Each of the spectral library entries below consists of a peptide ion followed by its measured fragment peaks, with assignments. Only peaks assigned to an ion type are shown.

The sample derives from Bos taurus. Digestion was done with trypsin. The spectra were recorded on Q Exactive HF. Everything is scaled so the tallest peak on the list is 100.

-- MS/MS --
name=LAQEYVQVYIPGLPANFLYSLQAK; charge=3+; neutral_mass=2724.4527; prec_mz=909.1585
mass/charge,Abundance,Ion
200.1039,4.5,internal AQ
218.1501,8.9,y2
228.1343,7.8,internal VQ
258.1096,4.7,internal QE
268.1654,37.4,internal IPG
283.1404,15.4,internal PAN
313.1858,6.3,b3
329.1823,5.4,y3-NH3
346.2115,6.0,y3
391.1978,9.0,internal YVQ
392.1842,4.0,internal EYV
421.1728,5.6,internal QEY
430.2076,11.0,internal PANF
436.2562,4.2,internal PGLPA
442.2276,5.3,b4
459.2956,5.9,y4
520.2404,5.0,internal QEYV
543.2932,7.9,internal PANFL
546.3254,20.0,y5
605.2929,10.6,b5
617.8263,4.8,y11-NH3 2+
626.3392,31.0,y11 2+
704.3619,15.6,b6
706.3565,7.1,internal PANFLY
709.3867,33.2,y6
759.9181,31.7,y14 2+
815.3919,5.6,b7-NH3
822.4728,25.8,y7
832.4193,24.1,b7
914.4675,7.3,b8-NH3
931.4875,43.9,b8
969.5397,14.0,y8
1066.5646,3.9,y9-NH3
1083.5822,20.8,y9
1094.5511,28.6,b9
1154.6187,11.2,y10
1190.6179,4.4,b10-NH3
1207.6344,12.6,b10
1234.6550,6.5,y11-NH3
1251.6725,100.0,y11
1421.7827,5.5,y13
1422.7874,6.1,y13 isotope
1518.8323,49.1,y14
Confidence: 99%